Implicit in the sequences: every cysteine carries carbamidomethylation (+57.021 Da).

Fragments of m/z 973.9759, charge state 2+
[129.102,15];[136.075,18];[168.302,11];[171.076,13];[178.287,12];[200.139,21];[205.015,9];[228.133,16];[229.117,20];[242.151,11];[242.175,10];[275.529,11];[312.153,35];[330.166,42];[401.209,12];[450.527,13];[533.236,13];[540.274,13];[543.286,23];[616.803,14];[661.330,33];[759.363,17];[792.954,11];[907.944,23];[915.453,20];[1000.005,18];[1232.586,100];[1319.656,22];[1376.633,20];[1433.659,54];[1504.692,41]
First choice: IDTIAGGSPGYGVSESPSPR
Confidence: 90%
Modified residues: none | Mass error: -0.5 ppm | Explained intensity: 60% | Bonds covered: 9 of 19 | Precursor neutral mass: 1945.937 Da
Peaks accounted for: y5 543.286 | y7 +SE 759.363 | y9 +GV 915.453 | y12 +PGY 1232.586 | y12++ 616.803 | y14 +GS 1376.633 | y15 +G 1433.659 | y16 +A 1504.692 | b2 +ID 229.117 | b3 +T 330.166 | b3-H2O 312.153 | int IAG 242.151 | immonium Y 136.075

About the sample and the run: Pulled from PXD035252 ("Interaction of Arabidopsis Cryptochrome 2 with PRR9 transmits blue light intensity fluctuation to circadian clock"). The sample was prepared from Arabidopsis thaliana. The study asks how blue light intensity reaches the Arabidopsis circadian clock, showing that CRY2 binds the clock protein PRR9 and limits its phosphorylation. Immunoprecipitation-mass spectrometry of PRR9-GFP from blue-light-exposed transgenic seedlings, in biological replicates, was used to map in vivo PRR9 phosphorylation sites. Recorded for this sample: genotype: PRR9:PRR9-GFP transgenic; material: seedlings; treatment: blue light 40 µmol m-2 s-1; time: 5 h blue light from ZT0 (ZT5); medium: MS medium with 3% sucrose; extract: GFP-Trap immunoprecipitation of PRR9-GFP, on-bead trypsin digest. Proteins were proteolysed with trypsin. Instrument: Orbitrap Fusion Lumos; fragmentation: HCD.